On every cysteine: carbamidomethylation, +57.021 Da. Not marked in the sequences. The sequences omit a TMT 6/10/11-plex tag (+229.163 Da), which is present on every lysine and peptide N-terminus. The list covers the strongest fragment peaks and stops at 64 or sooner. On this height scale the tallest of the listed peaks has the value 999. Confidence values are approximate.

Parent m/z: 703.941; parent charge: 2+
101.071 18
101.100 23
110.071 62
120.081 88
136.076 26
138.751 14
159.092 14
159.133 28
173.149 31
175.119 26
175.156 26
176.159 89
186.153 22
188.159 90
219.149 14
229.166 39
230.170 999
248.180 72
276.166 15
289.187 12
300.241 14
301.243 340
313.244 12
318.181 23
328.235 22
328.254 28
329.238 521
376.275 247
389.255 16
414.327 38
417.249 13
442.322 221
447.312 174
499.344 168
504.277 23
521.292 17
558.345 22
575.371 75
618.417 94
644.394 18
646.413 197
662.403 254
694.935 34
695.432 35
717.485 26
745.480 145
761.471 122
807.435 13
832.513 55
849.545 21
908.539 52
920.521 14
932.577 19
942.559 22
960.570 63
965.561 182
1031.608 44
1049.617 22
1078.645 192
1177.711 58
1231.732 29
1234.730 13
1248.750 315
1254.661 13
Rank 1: VLGFVSQAK
Match probability: 99%
Mods: only the fixed ones | Elemental formula: C60[13C]8H113N13[15N]2O16 | Bonds covered: 8 of 8 | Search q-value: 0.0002 | Taxon: Oreochromis niloticus
Peak identities: Imm-Q at 101.07 | Imm-F at 120.08 | cleaved tag at 230.17 | a1 at 301.24 | internal LGF at 318.18 | b1 at 329.24 | y1 at 376.28 | a2 at 414.33 | internal LGFV at 417.25 | b2 at 442.32 | y2 at 447.31 | b3 at 499.34 | y3-NH3 at 558.35 | y3 at 575.37 | a4 at 618.42 | y4-H2O at 644.39 | b4 at 646.41 | y4 at 662.40 | parent-H2O^2 at 694.94 | parent-NH3^2 at 695.43 | a5 at 717.49 | b5 at 745.48 | y5 at 761.47 | b6 at 832.51 | y6 at 908.54 | a7 at 932.58 | b7-H2O at 942.56 | b7 at 960.57 | y7 at 965.56 | b8 at 1031.61 | y8 at 1078.65

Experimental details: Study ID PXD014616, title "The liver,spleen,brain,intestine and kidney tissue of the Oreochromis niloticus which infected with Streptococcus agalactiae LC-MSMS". Species: Oreochromis niloticus niloticus. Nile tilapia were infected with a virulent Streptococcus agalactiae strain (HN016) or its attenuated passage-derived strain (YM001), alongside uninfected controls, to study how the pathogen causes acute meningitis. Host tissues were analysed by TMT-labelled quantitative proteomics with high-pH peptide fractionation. The sample: fraction: 10. Enzymatic digestion was performed using trypsin. The peptide ions were fragmented by HCD; the mass spectrometer was Q Exactive.